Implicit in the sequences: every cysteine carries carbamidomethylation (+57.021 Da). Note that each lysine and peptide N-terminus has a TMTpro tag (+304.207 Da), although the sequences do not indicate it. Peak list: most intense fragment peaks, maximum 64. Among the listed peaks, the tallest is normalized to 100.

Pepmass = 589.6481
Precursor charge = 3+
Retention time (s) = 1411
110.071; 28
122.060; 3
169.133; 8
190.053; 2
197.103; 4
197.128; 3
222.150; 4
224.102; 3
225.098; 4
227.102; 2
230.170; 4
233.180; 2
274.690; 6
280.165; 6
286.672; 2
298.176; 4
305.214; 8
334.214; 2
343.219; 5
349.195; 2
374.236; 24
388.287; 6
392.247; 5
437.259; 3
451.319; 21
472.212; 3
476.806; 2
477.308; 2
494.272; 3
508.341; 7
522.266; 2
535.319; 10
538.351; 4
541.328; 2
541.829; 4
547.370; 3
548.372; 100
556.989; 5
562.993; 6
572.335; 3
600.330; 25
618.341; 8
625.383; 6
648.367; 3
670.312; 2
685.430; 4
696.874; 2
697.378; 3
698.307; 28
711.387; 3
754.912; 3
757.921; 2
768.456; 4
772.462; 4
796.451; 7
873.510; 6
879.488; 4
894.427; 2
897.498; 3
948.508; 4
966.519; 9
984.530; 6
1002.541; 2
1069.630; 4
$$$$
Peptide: S(+79.97)PEPVTSHPK (very strong)
Modified residues: phosphorylation on S1; Monoisotopic mass: 1765.9261 Da; Matched intensity: 69%; Cleavages seen: 7 of 9; Organism: Mus musculus; Measured neutral mass: 1765.922 Da
Peak identities: 451.319 [y1+] | 548.372 [y2+] | 274.690 [y2++] | 685.430 [y3+] | 343.219 [y3++] | 772.462 [y4+] | 873.510 [y5+] | 437.259 [y5++] | 1069.630 [y7+] | 535.319 [y7++] | 648.367 [y9++] | 472.212 [b1+] | 698.307 [b3+] | 894.427 [b5+] | 600.330 [b3-H3PO4+] | 697.378 [b4-H3PO4+] | 796.451 [b5-H3PO4+] | 897.498 [b6-H3PO4+] | 984.530 [b7-H3PO4+] | 670.312 [a3+] | 556.989 [prec-H3PO4+++] | 169.133 [internal PV-CO] | 197.103 [internal SH-CO] | 197.128 [internal PV] | 225.098 [internal SH] | 227.102 [internal PE] | 280.165 [internal PVT-H2O] | 298.176 [internal PVT] | 522.266 [internal PVTSH] | 110.071 [imm H] | 305.214 [whole tag]

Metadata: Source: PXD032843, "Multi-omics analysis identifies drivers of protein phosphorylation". The analysed material came from Mus musculus. Conditions of this sample: strain: Collaborative Cross strains (mixed in multiplex); material: heart; treatment: fasted 6 hours; extract: Fe-NTA phosphopeptide enrichment; multiplexed samples: male and female mice of 58 Collaborative Cross strains plus pooled reference. The protein sample was treated with trypsin for digestion. Fragmentation | HCD.